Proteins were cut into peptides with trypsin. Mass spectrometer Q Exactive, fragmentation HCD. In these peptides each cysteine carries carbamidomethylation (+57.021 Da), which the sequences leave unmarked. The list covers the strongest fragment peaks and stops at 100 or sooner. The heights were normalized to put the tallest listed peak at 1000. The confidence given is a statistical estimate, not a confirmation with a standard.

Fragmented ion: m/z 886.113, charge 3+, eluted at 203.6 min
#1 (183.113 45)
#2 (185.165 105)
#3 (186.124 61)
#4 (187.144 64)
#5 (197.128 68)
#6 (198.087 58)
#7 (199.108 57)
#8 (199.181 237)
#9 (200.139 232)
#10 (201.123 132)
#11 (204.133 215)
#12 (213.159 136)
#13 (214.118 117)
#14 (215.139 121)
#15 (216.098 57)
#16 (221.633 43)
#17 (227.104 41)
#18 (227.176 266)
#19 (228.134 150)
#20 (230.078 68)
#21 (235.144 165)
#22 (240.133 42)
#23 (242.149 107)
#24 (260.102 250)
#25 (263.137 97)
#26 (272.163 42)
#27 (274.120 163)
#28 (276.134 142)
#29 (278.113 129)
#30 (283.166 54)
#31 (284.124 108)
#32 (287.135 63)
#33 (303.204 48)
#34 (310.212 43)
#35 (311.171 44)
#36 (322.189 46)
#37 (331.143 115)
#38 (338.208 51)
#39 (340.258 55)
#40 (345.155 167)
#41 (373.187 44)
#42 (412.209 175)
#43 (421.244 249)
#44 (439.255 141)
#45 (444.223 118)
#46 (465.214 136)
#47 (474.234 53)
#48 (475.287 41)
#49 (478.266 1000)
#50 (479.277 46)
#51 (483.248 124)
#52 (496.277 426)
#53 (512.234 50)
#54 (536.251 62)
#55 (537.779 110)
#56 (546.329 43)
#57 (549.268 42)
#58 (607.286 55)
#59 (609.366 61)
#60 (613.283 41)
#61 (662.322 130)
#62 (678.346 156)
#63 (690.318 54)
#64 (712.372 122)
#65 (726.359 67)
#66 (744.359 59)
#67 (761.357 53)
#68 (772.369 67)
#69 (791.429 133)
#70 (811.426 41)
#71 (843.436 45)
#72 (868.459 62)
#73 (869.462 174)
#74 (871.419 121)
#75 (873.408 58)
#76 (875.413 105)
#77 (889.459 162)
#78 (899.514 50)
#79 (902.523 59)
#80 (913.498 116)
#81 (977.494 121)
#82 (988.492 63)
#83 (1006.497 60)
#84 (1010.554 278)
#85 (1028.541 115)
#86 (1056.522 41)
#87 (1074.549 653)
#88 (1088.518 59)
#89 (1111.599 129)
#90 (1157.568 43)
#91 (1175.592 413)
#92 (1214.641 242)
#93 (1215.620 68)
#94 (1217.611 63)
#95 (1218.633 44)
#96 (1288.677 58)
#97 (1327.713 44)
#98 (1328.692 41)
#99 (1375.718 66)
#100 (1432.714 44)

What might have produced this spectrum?
* YVW(ox)AATAGGIFQSITPGEIDM(ox)IVGK - fairly high

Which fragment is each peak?
y2-18	186.124
y2	204.133
int. GGI	228.134
a2	235.144
b2	263.137
int. PGE	284.124
int. TAGG	287.135
y3	303.204
int. W(ox)AA	345.155
int. VW(ox)A	373.187
int. VW(ox)AA	444.223
b3	465.214
int. PGEID	512.234
b4	536.251
y10^2	537.779
b5	607.286
y6	678.346
b6-18	690.318
b7-18	761.357
y7	791.429
b9-18	875.413
y9-64	913.498
y9	977.494
b10-18	988.492
b10	1006.497
y10-64	1010.554
y10-18	1056.522
y10	1074.549
y11-64	1111.599
y11-18	1157.568
y11	1175.592
y12	1288.677
y13	1375.718

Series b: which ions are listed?
b2, b3, b4, b5 and b10.

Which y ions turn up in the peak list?
y2, y3, y6, y7, y9, y10, y11, y12 and y13.